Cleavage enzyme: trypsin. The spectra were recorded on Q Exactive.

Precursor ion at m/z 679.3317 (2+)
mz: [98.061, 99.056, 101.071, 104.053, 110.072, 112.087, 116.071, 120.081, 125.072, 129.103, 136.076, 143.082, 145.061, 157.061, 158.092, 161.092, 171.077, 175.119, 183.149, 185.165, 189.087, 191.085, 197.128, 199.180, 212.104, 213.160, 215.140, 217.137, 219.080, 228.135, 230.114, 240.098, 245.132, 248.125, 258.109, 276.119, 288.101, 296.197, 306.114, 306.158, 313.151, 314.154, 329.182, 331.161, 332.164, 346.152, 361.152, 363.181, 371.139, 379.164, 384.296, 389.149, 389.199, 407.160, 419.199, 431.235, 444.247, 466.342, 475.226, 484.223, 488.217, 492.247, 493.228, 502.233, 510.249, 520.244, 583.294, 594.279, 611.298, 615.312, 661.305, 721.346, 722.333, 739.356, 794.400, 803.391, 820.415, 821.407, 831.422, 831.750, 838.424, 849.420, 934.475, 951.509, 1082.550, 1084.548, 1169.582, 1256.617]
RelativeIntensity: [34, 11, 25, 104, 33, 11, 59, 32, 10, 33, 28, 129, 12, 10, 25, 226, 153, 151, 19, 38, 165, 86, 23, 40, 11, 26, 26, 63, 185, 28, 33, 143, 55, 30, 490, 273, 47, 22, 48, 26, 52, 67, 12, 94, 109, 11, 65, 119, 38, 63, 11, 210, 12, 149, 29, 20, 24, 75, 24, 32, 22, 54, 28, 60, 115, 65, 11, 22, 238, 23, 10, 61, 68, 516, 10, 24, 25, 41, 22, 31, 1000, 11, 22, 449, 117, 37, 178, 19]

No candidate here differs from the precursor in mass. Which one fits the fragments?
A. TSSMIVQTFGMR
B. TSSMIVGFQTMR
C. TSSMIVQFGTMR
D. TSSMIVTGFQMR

A; TSSMIVQTFGMR.

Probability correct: 99%
Fragment ions: 101.07 (imm(Q)), 104.05 (imm(M)), 112.09 (imm(R-NH3)), 120.08 (imm(F)), 158.09 (y_1-NH3), 161.09 (a_2), 171.08 (b_2-H2O), 175.12 (y_1), 185.17 (IV-CO internal), 189.09 (b_2), 191.09 (SM-CO internal), 212.10 (QT-H2O internal), 213.16 (IV internal), 217.14 (MI-CO internal), 219.08 (SM internal), 228.14 (VQ internal), 230.11 (QT internal), 245.13 (MI internal), 248.13 (a_3), 258.11 (b_3-H2O), 276.12 (b_3), 288.10 (SSM-H2O internal), 306.11 (SSM internal), 306.16 (y_2), 314.15 (SMI-H2O internal), 329.18 (VQT internal), 332.16 (SMI internal), 346.15 (y_3-NH3), 363.18 (y_3), 379.16 (a_4), 389.15 (b_4-H2O), 407.16 (b_4), 419.20 (SSMI internal), 431.24 (SMIV internal), 492.25 (a_5), 493.23 (y_4-NH3), 502.23 (b_5-H2O), 510.25 (y_4), 520.24 (b_5), 611.30 (y_5), 721.35 (y_6-H2O), 722.33 (y_6-NH3), 739.36 (y_6), 820.42 (y_7-H2O), 838.42 (y_7), 934.48 (y_8-NH3), 951.51 (y_8), 1082.55 (y_9), 1169.58 (y_10), 1256.62 (y_11)